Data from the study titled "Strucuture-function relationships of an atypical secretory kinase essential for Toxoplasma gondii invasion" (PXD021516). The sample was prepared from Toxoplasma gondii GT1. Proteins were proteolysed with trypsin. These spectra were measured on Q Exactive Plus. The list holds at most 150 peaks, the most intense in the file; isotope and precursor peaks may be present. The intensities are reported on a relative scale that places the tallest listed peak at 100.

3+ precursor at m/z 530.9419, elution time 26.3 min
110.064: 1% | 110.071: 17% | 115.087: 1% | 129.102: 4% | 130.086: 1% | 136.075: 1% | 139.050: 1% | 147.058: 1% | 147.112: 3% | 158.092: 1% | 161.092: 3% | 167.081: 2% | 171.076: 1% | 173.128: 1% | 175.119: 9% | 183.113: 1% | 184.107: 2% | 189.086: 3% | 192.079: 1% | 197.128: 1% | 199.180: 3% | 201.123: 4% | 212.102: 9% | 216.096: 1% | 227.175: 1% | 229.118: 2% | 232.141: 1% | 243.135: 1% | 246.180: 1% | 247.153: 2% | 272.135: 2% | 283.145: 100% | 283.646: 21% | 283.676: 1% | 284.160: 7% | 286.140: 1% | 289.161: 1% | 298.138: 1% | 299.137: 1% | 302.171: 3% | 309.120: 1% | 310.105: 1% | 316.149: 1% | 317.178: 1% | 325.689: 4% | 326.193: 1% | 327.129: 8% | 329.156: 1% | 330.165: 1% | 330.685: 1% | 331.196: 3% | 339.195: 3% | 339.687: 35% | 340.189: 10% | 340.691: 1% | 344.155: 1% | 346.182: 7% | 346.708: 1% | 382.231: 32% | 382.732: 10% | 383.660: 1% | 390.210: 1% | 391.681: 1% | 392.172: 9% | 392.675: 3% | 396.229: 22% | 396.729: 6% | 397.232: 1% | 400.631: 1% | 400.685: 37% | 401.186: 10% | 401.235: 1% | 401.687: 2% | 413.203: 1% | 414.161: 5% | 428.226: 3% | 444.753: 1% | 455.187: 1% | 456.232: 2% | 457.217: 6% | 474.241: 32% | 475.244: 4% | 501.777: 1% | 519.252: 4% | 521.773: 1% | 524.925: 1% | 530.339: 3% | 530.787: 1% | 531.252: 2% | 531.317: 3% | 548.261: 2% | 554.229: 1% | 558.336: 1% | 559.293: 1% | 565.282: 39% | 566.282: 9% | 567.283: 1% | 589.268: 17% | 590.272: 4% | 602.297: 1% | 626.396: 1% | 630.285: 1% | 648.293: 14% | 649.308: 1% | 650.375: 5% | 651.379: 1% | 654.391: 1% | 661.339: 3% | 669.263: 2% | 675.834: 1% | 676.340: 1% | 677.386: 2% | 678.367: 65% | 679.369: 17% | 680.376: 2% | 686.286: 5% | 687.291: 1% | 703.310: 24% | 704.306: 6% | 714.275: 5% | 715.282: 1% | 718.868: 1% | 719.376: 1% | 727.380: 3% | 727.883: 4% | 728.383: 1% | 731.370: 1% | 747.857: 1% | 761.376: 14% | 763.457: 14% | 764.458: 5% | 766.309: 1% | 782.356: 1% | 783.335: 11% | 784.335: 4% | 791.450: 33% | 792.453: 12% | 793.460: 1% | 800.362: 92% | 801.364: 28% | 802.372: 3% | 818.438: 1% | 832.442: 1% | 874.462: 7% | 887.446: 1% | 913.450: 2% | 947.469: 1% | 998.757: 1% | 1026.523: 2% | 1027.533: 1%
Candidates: {"HGRVDIIPNDQGNR": 0.99}
Elemental formula: C65H107N25O22
Precursor mass error: +1.0 ppm
Species: Toxoplasma gondii
Observed mass: 1589.804 Da
Residues the ladder does not order: G2-D5
Labelled peaks: b5++ at 283.15 | y7 at 800.36 | b6 at 678.37 | b5 at 565.28 | y7++ at 400.69 | b6++ at 339.69 | b7 at 791.45 | y4 at 474.24 | y7 isotope at 801.36 | y6 at 703.31 | b7++ at 396.23 | b5++ isotope at 283.65 | b6 isotope at 679.37 | Imm-H at 110.07 | y5 at 589.27 | a7 at 763.46 | b7 isotope at 792.45 | y7-NH3 at 783.34 | y7++ isotope at 401.19 | b6++ isotope at 340.19 | int. PN at 212.10 | y1 at 175.12 | y7-NH3++ at 392.17 | b5 isotope at 566.28 | int. PND at 327.13 | y3 at 346.18 | b7++ isotope at 396.73 | y4-NH3 at 457.22 | y6-NH3 at 686.29 | a7 isotope at 764.46 | a6 at 650.38 | y4 isotope at 475.24 | y13++ isotope at 727.88 | y7-NH3 isotope at 784.34 | y5 isotope at 590.27 | int. DI-CO at 201.12 | int. II-CO at 199.18 | y13++ at 727.38 | int. GRVD at 428.23 | b6-NH3 at 661.34 | y7 2nd isotope at 802.37 | y7-NH3++ isotope at 392.68 | y2-NH3 at 272.14 | y4-H2O at 456.23 | b5-NH3 at 548.26 | b6 2nd isotope at 680.38 | y9 at 1026.52 | int. PN-CO at 184.11 | y8 at 913.45 | int. DI at 229.12 | y7++ 2nd isotope at 401.69 | int. PNDQ at 455.19 | y1-NH3 at 158.09 | b6++ 2nd isotope at 340.69 | int. II at 227.18 | y7-H2O at 782.36 | b7 2nd isotope at 793.46 | y2 at 289.16 | y9 isotope at 1027.53 | y6-NH3 isotope at 687.29 | b5 2nd isotope at 567.28 | y3-NH3 at 329.16 | y7-H2O++ at 391.68 | b7++ 2nd isotope at 397.23 | b10++ at 559.29 | a6 isotope at 651.38 | y13++ 2nd isotope at 728.38 | b6-H2O++ at 330.69 | y13-NH3++ at 718.87 | b8++ at 444.75 | b9++ at 501.78